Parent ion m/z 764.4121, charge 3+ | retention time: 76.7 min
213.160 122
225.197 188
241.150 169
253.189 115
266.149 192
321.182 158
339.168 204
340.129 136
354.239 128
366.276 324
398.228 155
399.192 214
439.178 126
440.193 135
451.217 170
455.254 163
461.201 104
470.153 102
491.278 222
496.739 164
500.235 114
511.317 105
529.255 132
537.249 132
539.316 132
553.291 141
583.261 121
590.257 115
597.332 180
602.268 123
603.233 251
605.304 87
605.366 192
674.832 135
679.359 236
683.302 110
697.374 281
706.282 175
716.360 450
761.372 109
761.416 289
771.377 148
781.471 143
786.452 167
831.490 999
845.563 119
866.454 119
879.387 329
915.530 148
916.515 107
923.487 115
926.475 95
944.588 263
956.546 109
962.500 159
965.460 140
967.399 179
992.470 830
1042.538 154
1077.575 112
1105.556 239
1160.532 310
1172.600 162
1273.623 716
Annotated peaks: 321.182 -> y3; 440.193 -> b7(2+); 491.278 -> y5; 496.739 -> b8(2+); 553.291 -> b9(2+); 603.233 -> b5; 831.490 -> y9; 879.387 -> b7; 944.588 -> y10; 992.470 -> b8; 1105.556 -> b9
Interpretation: RDDSEYLLLNQLGGILGLSSK, probability 0.90
Share of listed intensity explained: 29% | Bond coverage: 8 of 20 | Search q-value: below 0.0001 | Measured neutral mass: 2290.214 Da | Stretches of unproven order: R1-E5, Y6-L7, N10-Q11, G13-L16, G17-L18, S19-K21

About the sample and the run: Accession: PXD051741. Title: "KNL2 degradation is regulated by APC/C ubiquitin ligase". The origin of the sample is Arabidopsis thaliana. Recorded for this sample: extract: IgG bead affinity purification, in-gel tryptic digest. The peptides result from digestion with trypsin. MS/MS acquired on maXis.